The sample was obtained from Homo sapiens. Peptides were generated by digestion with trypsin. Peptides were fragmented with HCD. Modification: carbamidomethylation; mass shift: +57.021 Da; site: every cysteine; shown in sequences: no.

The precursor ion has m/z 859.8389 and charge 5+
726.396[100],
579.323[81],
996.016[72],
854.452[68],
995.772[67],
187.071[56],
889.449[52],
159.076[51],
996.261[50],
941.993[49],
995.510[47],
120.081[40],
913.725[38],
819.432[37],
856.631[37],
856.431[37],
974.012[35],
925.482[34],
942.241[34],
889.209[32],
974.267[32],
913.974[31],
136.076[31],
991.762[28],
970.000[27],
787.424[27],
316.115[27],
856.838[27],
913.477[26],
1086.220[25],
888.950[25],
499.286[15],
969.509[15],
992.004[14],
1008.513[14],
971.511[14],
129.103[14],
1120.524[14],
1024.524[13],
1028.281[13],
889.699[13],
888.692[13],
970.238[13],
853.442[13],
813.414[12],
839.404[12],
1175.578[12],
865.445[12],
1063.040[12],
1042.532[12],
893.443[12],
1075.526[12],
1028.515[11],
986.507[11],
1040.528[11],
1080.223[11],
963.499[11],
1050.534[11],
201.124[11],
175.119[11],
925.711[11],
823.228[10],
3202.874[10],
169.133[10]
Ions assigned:
175.119	y(1) +R
579.323	y(5)
726.396	y(6) +F
854.452	y(7) +Q
925.482	y(8) +A
187.071	b(2) +DA
316.115	b(3) +E
856.431	b(8)
1024.524	y(17)-H2O++
839.404	b(8)-NH3
1040.528	b(17)-H2O++
159.076	a(2)
120.081	Imm-F
Sequence: DAESQLVLQEWKKERKEMREMTKSFFNAQFGSLFR isolated at M+1 (60%)